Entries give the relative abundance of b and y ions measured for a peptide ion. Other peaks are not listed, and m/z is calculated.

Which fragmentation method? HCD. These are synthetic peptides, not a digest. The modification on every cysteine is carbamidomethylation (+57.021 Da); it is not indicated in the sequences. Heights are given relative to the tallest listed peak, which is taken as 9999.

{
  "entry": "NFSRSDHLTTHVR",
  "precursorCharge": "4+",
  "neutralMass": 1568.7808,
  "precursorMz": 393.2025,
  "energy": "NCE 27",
  "ms2": {"175.119": [6323, "y1"], "206.127": [2820, "y3^2+"], "256.651": [1312, "y4^2+"], "262.119": [856, "b2"], "274.187": [6825, "y2"], "288.500": [3237, "y7^3+"], "307.174": [2474, "y5^2+"], "363.716": [4877, "y6^2+"], "387.188": [2016, "b10^3+"], "407.886": [912, "y10^3+"], "411.246": [4357, "y3"], "432.246": [3249, "y7^2+"], "436.897": [9398, "y11^3+"], "485.920": [6640, "y12^3+"], "489.759": [779, "y8^2+"], "505.252": [920, "b4"], "512.294": [5561, "y4"], "592.284": [1152, "b5"], "613.342": [9999, "y5"], "726.426": [2257, "y6"]}
}

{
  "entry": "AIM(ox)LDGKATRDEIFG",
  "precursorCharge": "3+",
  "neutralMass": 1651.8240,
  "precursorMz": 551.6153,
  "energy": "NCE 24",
  "ms2": {"185.128": [2486, "b2"], "223.108": [3452, "y2"], "332.164": [1483, "b3"], "445.248": [269, "b4"], "537.292": [191, "b10^2+"], "547.285": [457, "y10^2+"], "604.799": [1420, "y11^2+"], "659.327": [1251, "b12^2+"], "661.341": [2934, "y12^2+"], "715.869": [6000, "b13^2+"], "734.859": [9999, "y13^2+"], "789.403": [628, "b14^2+"], "791.401": [500, "y14^2+"]}
}

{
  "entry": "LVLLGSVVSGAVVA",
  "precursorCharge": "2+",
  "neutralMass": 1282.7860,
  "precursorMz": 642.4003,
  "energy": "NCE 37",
  "ms2": {"189.123": [8661, "y2"], "213.160": [9999, "b2"], "326.244": [8075, "b3"], "439.328": [2440, "b4"], "496.349": [1849, "b5"], "583.381": [2614, "b6"], "682.450": [2702, "b7"]}
}

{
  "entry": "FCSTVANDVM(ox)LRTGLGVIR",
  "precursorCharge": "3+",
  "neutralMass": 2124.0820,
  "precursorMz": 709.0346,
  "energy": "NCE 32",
  "ms2": {"175.119": [4138, "y1"], "308.106": [6240, "b2"], "395.138": [991, "b3"], "436.277": [604, "y8^2+"], "614.398": [791, "y6"], "615.871": [2656, "y11^2+"], "673.385": [1900, "y12^2+"], "715.446": [759, "y7"], "730.406": [3632, "y13^2+"], "765.925": [7875, "y14^2+"], "815.459": [3571, "y15^2+"], "865.983": [2949, "y16^2+"], "909.499": [9999, "y17^2+"], "989.514": [840, "y18^2+"]}
}

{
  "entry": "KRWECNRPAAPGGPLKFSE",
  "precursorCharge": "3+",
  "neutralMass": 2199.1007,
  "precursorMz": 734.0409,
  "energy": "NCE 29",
  "ms2": {"148.060": [651, "y1"], "285.203": [226, "b2"], "382.161": [699, "y3"], "510.256": [963, "y4"], "515.754": [825, "b7^2+"], "599.799": [177, "b9^2+"], "600.325": [259, "b4"], "635.317": [1048, "b10^2+"], "683.844": [109, "b11^2+"], "712.354": [474, "b12^2+"], "740.865": [5317, "b13^2+"], "777.414": [127, "y7"], "789.391": [619, "b14^2+"], "800.899": [111, "y15^2+"], "845.933": [9999, "b15^2+"], "909.981": [4431, "b16^2+"], "931.488": [273, "y9"], "983.515": [193, "b17^2+"], "1036.510": [165, "y18^2+"], "1170.615": [154, "y12"]}
}

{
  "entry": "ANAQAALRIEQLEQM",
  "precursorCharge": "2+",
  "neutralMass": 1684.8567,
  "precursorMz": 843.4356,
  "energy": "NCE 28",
  "ms2": {"150.058": [1915, "y1"], "186.087": [2700, "b2"], "257.124": [2134, "b3"], "278.117": [6855, "y2"], "385.183": [1654, "b4"], "398.725": [191, "b8^2+"], "407.159": [1689, "y3"], "455.267": [183, "b9^2+"], "456.220": [1321, "b5"], "519.788": [545, "b10^2+"], "520.244": [897, "y4"], "527.257": [895, "b6"], "583.817": [4680, "b11^2+"], "640.359": [3476, "b12^2+"], "648.302": [956, "y5"], "704.881": [2422, "b13^2+"], "768.910": [894, "b14^2+"], "777.345": [176, "y6"], "796.442": [2384, "b8"], "890.429": [229, "y7"], "909.526": [2798, "b9"], "1038.569": [5707, "b10"], "1046.530": [1809, "y8"], "1159.614": [1620, "y9"], "1166.628": [5556, "b11"], "1230.651": [2285, "y10"], "1279.712": [6811, "b12"], "1301.688": [2036, "y11"], "1408.754": [9999, "b13"], "1429.747": [582, "y12"], "1500.784": [408, "y13"], "1536.813": [149, "b14"]}
}

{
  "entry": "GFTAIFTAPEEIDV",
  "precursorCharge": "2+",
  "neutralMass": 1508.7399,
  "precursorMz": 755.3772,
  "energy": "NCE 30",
  "ms2": {"118.086": [2071, "y1"], "205.097": [1348, "b2"], "233.113": [8905, "y2"], "306.145": [2400, "b3"], "346.197": [764, "y3"], "377.182": [5112, "b4"], "475.240": [609, "y4"], "490.266": [2788, "b5"], "637.334": [897, "b6"], "701.335": [9999, "y6"], "772.372": [2788, "y7"], "809.419": [1235, "b8"], "1020.488": [851, "y9"]}
}

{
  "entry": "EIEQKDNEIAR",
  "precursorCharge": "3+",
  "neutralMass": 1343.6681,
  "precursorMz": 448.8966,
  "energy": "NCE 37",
  "ms2": {"175.119": [6699, "y1"], "243.134": [469, "b2"], "246.156": [9999, "y2"], "359.240": [7621, "y3"], "423.227": [1896, "y7^2+"], "488.283": [3386, "y4"], "602.326": [6410, "y5"], "717.353": [8319, "y6"], "845.448": [3391, "y7"]}
}

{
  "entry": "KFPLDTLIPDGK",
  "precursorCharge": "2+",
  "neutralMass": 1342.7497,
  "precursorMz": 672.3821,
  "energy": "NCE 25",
  "ms2": {"147.113": [208, "y1"], "204.134": [3217, "y2"], "276.171": [5039, "b2"], "319.161": [246, "y3"], "373.223": [108, "b3"], "416.214": [6987, "y4"], "486.307": [223, "b4"], "529.298": [634, "y5"], "534.800": [6230, "y10^2+"], "599.329": [90, "b11^2+"], "601.334": [747, "b5"], "608.335": [4367, "y11^2+"], "642.382": [336, "y6"], "702.382": [95, "b6"], "743.430": [982, "y7"], "815.466": [450, "b7"], "858.457": [1005, "y8"], "928.550": [3325, "b8"], "971.541": [492, "y9"], "1025.603": [57, "b9"], "1068.594": [9999, "y10"], "1140.630": [1609, "b10"], "1197.651": [164, "b11"], "1215.662": [1481, "y11"]}
}

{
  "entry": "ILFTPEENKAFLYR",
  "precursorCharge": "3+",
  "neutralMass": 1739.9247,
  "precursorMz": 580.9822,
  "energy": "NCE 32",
  "ms2": {"175.119": [514, "y1"], "227.175": [2052, "b2"], "338.182": [267, "y2"], "374.244": [166, "b3"], "451.266": [430, "y3"], "456.259": [89, "y7^2+"], "475.292": [89, "b4"], "520.780": [291, "y8^2+"], "585.301": [451, "y9^2+"], "598.335": [699, "y4"], "633.828": [9999, "y10^2+"], "669.372": [1350, "y5"], "684.351": [2312, "y11^2+"], "757.886": [1570, "y12^2+"], "797.467": [455, "y6"], "814.428": [772, "y13^2+"], "911.510": [723, "y7"], "1040.552": [842, "y8"], "1169.595": [437, "y9"], "1266.648": [1898, "y10"], "1367.695": [129, "y11"]}
}

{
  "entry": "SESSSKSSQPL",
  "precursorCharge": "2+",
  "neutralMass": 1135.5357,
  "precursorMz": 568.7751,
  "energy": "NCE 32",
  "ms2": {"132.102": [352, "y1"], "217.082": [3278, "b2"], "229.155": [9999, "y2"], "304.114": [460, "b3"], "390.672": [263, "b8^2+"], "606.273": [437, "b6"], "659.372": [421, "y6"], "693.305": [960, "b7"], "746.404": [671, "y7"], "780.337": [370, "b8"], "833.436": [604, "y8"], "908.396": [2573, "b9"], "920.468": [2129, "y9"]}
}

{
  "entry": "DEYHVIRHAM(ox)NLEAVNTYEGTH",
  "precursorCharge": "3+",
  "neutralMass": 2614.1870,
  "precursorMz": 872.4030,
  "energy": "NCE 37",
  "ms2": {"156.077": [9999, "y1"], "245.077": [1515, "b2"], "257.124": [1542, "y2"], "314.146": [2340, "y3"], "443.188": [1345, "y4"], "457.230": [411, "b7^2+"], "525.759": [704, "b8^2+"], "545.199": [2490, "b4"], "561.278": [802, "b9^2+"], "606.252": [884, "y5"], "634.796": [477, "b10^2+"], "644.267": [1412, "b5"], "691.817": [1495, "b11^2+"], "707.299": [481, "y6"], "748.359": [397, "b12^2+"], "757.352": [586, "b6"], "812.880": [1753, "b13^2+"], "821.342": [1031, "y7"], "848.399": [1367, "b14^2+"], "897.933": [435, "b15^2+"], "913.453": [815, "b7"], "991.448": [441, "y9"], "1050.512": [339, "b8"], "1120.491": [290, "y10"], "1121.549": [361, "b9"]}
}

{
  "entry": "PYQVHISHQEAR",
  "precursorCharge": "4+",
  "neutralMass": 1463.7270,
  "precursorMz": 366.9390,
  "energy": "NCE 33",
  "ms2": {"175.119": [9999, "y1"], "246.156": [9023, "y2"], "375.199": [4328, "y3"], "489.249": [5810, "y8^2+"], "503.257": [3740, "y4"], "727.348": [8876, "y6"], "840.432": [3957, "y7"]}
}